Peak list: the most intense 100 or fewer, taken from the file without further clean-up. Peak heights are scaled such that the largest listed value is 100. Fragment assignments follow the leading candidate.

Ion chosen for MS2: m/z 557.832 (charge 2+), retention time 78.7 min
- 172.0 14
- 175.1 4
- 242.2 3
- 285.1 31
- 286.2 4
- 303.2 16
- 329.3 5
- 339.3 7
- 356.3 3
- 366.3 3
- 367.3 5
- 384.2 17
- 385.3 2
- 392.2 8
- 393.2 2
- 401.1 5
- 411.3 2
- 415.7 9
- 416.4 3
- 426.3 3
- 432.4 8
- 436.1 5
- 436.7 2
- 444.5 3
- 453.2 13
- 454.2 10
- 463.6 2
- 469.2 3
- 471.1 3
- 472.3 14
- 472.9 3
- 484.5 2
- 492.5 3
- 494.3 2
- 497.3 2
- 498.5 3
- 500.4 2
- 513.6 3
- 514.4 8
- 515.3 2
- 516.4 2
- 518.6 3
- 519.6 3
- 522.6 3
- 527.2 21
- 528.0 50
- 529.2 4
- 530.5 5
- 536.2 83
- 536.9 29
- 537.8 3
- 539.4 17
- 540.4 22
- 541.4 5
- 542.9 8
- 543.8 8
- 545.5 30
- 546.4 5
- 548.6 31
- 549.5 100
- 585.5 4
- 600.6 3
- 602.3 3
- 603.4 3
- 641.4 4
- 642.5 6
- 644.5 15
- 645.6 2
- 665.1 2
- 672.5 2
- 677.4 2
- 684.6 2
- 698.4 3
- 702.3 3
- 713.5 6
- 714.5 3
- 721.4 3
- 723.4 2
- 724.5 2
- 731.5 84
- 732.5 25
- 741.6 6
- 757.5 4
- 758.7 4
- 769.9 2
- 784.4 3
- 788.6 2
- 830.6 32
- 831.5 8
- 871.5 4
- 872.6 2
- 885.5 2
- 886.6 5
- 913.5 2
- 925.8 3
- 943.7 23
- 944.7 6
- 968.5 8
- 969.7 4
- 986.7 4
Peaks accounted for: y2 +RK (303.2), y3 +E (432.4), y4 +I (545.5), y5 +V (644.5), y6 +S (731.5), y7 +V (830.6), y7++ (415.7), y8 +L (943.7), y8++ (472.3), b1 +(carb)-Q (172.0), b2 +L (285.1), b3 +V (384.2), b8 (968.5), y6-H2O (713.5), b3-NH3 (367.3), b4-H2O (453.2), a3 (356.3), parent-H2O++ (548.6), b3 13C (385.3), y4 13C (546.4), y5 13C (645.6), y6 13C (732.5), y7 13C (831.5), y8 13C (944.7), b8 13C (969.7)
Peptide call: (carb)-QLVSVIERK, 90%
Elemental formula: C48H87N15O15 | Calculated monoisotopic mass: 1113.6506 Da | Backbone bonds with an ion: 8 of 8 | Protein: Iron-sulfur cluster assembly protein SufD (sufD, O32165) | Residues: 427-435 | Protein's organism: Bacillus subtilis | Residues the ladder does not order: none

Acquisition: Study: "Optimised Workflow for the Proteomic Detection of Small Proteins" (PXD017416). Organism(s): Bacillus subtilis subsp. subtilis str. 168. The sample: strain: 168 trp+; material: cells; extract: Lys-C digest; method: LTQ Orbitrap Elite, CID. The peptide ions were fragmented by CID. Expect fragment mass errors of up to 0.5 m/z.